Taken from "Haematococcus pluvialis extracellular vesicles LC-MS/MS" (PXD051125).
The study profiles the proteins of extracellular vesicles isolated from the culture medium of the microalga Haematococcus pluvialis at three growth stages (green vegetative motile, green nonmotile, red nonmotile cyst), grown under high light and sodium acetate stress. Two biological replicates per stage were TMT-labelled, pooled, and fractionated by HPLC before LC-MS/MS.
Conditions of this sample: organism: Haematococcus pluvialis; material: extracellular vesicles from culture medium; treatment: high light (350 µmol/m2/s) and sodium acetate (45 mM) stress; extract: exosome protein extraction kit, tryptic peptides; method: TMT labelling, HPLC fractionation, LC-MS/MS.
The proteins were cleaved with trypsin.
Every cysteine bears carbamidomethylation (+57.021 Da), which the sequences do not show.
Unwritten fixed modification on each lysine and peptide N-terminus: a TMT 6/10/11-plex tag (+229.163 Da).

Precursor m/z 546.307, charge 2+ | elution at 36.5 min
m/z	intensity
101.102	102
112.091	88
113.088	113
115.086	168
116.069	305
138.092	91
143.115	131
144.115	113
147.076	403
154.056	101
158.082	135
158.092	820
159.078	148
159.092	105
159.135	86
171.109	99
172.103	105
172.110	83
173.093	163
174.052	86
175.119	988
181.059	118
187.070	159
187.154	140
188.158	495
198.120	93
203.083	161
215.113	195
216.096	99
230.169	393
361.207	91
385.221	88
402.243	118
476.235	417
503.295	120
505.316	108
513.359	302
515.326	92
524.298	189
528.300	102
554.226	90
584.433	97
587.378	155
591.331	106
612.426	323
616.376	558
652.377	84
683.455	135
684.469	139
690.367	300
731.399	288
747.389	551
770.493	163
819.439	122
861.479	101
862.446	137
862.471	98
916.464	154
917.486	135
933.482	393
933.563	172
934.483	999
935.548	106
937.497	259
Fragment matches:
| m/z | ion |
|---|---|
| 158.09 | y1-NH3 |
| 175.12 | y1 |
| 215.11 | y2-NH3 |
| 230.17 | cleaved tag |
| 361.21 | b1 |
| 385.22 | y4-NH3 |
| 402.24 | y4 |
| 476.24 | b2 |
| 503.30 | y5 |
| 616.38 | y6 |
| 690.37 | b4 |
| 731.40 | y7 |
| 747.39 | b5 |
| 917.49 | b7 |
Candidate peptides:
- MDLTGLGR (prob. 0.99)
Mods: only the fixed ones
Molecular formula: C43[13C]4H83N12[15N]O14S
Intensity explained: 37%
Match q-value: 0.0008
Neutral mass: 1090.599 Da